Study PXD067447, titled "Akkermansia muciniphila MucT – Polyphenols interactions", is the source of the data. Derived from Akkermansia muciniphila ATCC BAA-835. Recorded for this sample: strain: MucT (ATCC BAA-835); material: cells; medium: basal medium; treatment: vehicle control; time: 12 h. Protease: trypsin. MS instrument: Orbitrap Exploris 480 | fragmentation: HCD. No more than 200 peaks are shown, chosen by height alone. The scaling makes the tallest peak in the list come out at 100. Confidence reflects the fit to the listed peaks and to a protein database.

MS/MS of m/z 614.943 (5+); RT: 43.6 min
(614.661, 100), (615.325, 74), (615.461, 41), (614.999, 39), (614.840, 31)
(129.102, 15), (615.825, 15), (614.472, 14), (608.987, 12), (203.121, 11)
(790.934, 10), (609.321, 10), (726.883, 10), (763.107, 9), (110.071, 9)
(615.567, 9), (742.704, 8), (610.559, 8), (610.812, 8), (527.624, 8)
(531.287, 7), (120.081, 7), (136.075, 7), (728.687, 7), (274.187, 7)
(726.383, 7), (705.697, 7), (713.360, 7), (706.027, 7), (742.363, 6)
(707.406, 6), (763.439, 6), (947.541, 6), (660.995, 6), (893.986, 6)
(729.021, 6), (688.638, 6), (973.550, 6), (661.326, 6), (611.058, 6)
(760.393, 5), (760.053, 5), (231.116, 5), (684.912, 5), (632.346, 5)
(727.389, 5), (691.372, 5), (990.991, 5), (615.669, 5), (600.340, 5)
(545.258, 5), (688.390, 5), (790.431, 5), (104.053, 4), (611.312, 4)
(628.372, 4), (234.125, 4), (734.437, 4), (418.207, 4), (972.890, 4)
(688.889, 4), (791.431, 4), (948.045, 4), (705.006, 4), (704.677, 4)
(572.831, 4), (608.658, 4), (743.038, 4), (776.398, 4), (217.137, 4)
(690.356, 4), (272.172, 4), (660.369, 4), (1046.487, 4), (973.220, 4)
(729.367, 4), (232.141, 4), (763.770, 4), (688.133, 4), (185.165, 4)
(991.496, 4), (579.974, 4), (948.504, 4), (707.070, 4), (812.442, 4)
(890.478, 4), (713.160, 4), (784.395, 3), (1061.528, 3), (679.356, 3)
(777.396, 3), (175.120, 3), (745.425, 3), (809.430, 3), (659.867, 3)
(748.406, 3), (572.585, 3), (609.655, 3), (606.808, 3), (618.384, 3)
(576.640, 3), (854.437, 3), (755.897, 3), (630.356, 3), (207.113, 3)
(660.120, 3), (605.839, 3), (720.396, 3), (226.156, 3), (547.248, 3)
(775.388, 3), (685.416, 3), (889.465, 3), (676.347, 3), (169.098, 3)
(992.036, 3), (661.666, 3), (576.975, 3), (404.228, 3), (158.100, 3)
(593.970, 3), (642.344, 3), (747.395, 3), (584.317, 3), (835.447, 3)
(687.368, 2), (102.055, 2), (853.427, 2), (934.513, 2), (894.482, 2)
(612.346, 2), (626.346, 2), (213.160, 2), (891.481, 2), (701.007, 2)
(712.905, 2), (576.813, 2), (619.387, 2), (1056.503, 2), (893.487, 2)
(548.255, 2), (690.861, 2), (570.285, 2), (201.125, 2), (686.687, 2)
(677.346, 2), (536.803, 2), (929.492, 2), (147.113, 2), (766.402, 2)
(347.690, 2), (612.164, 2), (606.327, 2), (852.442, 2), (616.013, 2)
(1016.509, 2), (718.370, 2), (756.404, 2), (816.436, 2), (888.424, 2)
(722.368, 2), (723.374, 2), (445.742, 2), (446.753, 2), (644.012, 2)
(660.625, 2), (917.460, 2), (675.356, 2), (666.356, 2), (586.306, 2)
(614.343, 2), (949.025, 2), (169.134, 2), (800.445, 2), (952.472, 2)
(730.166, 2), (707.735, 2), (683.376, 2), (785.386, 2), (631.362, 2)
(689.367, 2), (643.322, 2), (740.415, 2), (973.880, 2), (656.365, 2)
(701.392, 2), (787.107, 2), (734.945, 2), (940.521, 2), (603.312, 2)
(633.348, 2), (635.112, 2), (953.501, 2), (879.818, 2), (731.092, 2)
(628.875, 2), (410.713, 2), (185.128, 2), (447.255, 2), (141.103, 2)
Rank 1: KSEEAPAAPAPKPDDVVLLEQIRDILQK (0.90)
Theoretical neutral mass: 3069.6710 Da | Share of listed intensity explained: 10% | Backbone bonds with an ion: 10 of 27 | Protein match: Large-conductance mechanosensitive channel (mscL, B2UQG9) | Taxon: Akkermansia muciniphila
Fragment assignments: 102.06 [imm E], 129.10 [y(1)-H2O], 147.11 [y(1)], 545.26 [b(5)], 628.37 [y(10)++], 628.88 [y(10)++ isotope], 684.91 [y(11)++], 685.42 [y(11)++ isotope], 686.69 [b(20)+++], 707.07 [y(18)+++], 707.41 [y(18)+++ isotope], 707.74 [y(18)+++ 2nd isotope], 713.36 [b(7)], 734.44 [y(12)++], 734.95 [y(12)++ isotope], 763.11 [y(20)+++], 763.44 [y(20)+++ isotope], 763.77 [y(20)+++ 2nd isotope], 784.40 [b(8)], 890.48 [y(15)-NH3++], 947.54 [y(16)++], 948.05 [y(16)++ isotope], 952.47 [b(10)]